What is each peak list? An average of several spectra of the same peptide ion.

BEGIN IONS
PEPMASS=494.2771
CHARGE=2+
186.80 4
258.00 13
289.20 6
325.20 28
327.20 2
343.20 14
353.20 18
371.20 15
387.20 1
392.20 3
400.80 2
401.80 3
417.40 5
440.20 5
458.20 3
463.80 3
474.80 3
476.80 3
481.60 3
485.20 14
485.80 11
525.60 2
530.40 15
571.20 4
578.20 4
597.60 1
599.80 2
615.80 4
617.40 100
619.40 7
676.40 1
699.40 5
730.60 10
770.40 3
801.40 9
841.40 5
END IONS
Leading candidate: ADAISIQAAK (prob. 99%)
Mods: none | Chemical formula: C42H74N12O15 | Theoretical neutral mass: 986.5397 Da | Matched intensity: 73% | Backbone bonds with an ion: 8 of 9 | Residues the ladder does not order: A1-D2
Fragment matches: 258.00 = b3, 289.20 = y3, 343.20 = a4, 353.20 = b4-18, 371.20 = b4, 417.40 = y4, 440.20 = b5-18, 458.20 = b5, 485.20 = parent-18^2, 530.40 = y5, 571.20 = b6, 617.40 = y6, 699.40 = b7, 730.60 = y7, 770.40 = b8, 801.40 = y8, 841.40 = b9

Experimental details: Sample: Danio rerio. Dissociation method: CID. Expect fragment mass errors of up to 0.5 m/z.